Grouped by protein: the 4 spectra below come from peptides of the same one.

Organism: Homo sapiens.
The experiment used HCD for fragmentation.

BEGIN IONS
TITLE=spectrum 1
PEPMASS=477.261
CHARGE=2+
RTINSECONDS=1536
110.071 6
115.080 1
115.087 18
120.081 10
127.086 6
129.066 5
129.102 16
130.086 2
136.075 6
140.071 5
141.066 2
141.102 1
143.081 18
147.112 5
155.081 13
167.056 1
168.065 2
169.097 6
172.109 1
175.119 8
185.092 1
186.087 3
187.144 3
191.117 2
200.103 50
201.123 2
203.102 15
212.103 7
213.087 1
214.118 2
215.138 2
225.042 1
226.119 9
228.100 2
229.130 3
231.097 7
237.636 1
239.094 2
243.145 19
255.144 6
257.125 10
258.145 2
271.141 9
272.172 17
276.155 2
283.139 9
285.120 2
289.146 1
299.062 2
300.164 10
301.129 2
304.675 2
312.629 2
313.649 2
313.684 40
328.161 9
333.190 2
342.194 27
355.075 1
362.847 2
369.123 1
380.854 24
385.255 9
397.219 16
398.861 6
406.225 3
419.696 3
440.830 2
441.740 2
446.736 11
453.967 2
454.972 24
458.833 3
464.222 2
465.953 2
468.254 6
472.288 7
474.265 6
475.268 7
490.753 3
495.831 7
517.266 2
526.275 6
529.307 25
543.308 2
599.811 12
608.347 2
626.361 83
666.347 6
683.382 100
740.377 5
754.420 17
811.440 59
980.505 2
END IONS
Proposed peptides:
- AAGAGPGSLPR - 99%
Fragment annotation:
  683.382 y7
  626.361 y6
  811.440 y9
  200.103 b3
  313.684 y6^2
  342.194 y7^2
  529.307 y5
  243.145 a4
  143.081 b2
  115.087 a2
  272.172 y2
  754.420 y8
  397.219 y9-H2O^2
  155.081 int GP
  257.125 int AGAG
  300.164 a5
  271.141 b4
  226.119 int AGP
  328.161 b5
  385.255 y3
  283.139 int GAGP
  175.119 y1
  472.288 y4
  212.103 int GPG
  127.086 int GP-CO
  468.254 precursor-H2O^2
  255.144 y2-NH3
  129.066 int AG
  186.087 int GAG
  406.225 y9^2
  333.190 y7-H2O^2
  608.347 y6-H2O
  201.123 int SL
  258.145 int GSL
  464.222 b7-H2O
  441.740 y10^2
  172.109 a3

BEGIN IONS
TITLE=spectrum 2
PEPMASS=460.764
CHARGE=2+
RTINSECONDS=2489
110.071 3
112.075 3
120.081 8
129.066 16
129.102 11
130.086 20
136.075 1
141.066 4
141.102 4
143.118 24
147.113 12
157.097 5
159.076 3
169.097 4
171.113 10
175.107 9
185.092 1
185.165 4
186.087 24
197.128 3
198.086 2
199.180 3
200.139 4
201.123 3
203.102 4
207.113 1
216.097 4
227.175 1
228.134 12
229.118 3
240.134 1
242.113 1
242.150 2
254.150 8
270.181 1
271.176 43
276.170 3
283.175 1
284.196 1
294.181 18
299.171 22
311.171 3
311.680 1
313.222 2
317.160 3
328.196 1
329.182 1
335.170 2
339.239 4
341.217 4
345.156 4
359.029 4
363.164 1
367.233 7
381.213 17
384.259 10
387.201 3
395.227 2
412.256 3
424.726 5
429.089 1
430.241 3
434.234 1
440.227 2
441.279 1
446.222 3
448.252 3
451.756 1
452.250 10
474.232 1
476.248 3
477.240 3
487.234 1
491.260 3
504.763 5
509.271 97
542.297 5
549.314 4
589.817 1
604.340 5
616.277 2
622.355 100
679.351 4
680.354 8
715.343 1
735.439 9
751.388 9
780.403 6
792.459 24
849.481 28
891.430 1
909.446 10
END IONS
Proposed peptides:
- AGGLLGASFK - 99%
Fragment annotation:
  622.355 y6
  509.271 y5
  271.176 a4
  849.481 y9
  792.459 y8
  143.118 int GL-CO
  186.087 b3
  299.171 b4
  130.086 y1-NH3
  294.181 y2
  381.213 y3
  129.066 b2
  228.134 int GGL
  147.113 y1
  129.102 y1-H2O
  384.259 a5
  171.113 int GL
  452.250 y4
  735.439 y7
  120.081 immonium F
  604.340 y6-H2O
  216.097 int GAS
  141.066 int AS-H2O
  341.217 int GGLL
  199.180 int LL-CO
  412.256 b5
  276.170 y2-H2O
  491.260 y5-H2O
  159.076 int AS
  198.086 int GAS-H2O
  242.150 int LGA
  363.164 int GASF
  434.234 y4-H2O
  227.175 int LL
  311.680 y6^2
  451.756 precursor-H2O^2
  284.196 int GLL
  329.182 int LGAS

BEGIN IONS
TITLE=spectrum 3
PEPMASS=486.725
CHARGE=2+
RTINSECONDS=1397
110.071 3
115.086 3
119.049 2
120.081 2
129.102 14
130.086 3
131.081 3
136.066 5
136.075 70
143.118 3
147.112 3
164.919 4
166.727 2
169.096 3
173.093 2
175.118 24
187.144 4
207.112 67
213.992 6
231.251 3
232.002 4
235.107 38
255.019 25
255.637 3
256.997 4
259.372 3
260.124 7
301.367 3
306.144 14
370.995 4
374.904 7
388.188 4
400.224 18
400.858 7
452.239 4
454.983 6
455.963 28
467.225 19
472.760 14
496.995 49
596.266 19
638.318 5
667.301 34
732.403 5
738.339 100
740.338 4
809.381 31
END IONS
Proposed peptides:
- YAAAEYER - 99%
Fragment annotation:
  738.339 y6
  136.075 immonium Y
  207.112 a2
  235.107 b2
  667.301 y5
  809.381 y7
  175.118 y1
  596.266 y4
  467.225 y3
  306.144 b3

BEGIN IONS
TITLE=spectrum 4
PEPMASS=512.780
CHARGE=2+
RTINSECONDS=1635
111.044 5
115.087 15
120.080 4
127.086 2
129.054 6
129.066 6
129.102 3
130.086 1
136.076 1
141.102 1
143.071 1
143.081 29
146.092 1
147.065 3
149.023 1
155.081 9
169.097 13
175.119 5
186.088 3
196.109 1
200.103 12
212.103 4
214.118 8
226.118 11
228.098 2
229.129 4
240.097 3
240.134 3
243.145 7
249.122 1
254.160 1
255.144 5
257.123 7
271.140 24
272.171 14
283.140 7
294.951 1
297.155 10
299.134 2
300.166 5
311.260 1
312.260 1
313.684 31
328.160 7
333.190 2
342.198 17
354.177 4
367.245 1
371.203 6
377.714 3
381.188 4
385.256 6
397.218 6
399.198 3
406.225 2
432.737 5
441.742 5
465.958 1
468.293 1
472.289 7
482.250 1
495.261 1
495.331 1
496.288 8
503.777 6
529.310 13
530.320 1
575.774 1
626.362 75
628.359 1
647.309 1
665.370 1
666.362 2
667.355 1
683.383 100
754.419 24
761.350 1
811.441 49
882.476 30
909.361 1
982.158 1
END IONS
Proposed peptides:
- AAAGAGPGSLPR - 99%
Fragment annotation:
  683.383 y7
  626.362 y6
  811.441 y9
  313.684 y6^2
  882.476 y10
  143.081 b2
  271.140 b4
  754.419 y8
  342.198 y7^2
  115.087 a2
  272.171 y2
  529.310 y5
  200.103 int AAG
  226.118 int AGP
  155.081 int GP
  214.118 b3
  257.123 int AGAG
  243.145 a4
  283.140 int GAGP
  472.289 y4
  397.218 y9-H2O^2
  371.203 a6
  129.066 int AG
  385.256 y3
  503.777 precursor-H2O^2
  175.119 y1
  255.144 y2-NH3
  432.737 y10-H2O^2
  441.742 y10^2
  212.103 int GPG
  381.188 b6-H2O
  399.198 b6
  186.088 int GAG
  377.714 y8^2
  127.086 int GP-CO
  333.190 y7-H2O^2
  666.362 y7-NH3
  406.225 y9^2
  299.134 int GPGS
  665.370 y7-H2O
  254.160 y2-H2O
  367.245 y3-H2O
  196.109 b3-H2O

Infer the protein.
Nephrocystin-3 (NPHP3, Q7Z494).

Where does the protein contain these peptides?
AAAGAGPGSLPR (51-62), AAGAGPGSLPR (52-62), AGGLLGASFK (66-75), YAAAEYER (86-93).

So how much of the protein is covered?
Coverage: 30 of 1330 residues, 2%.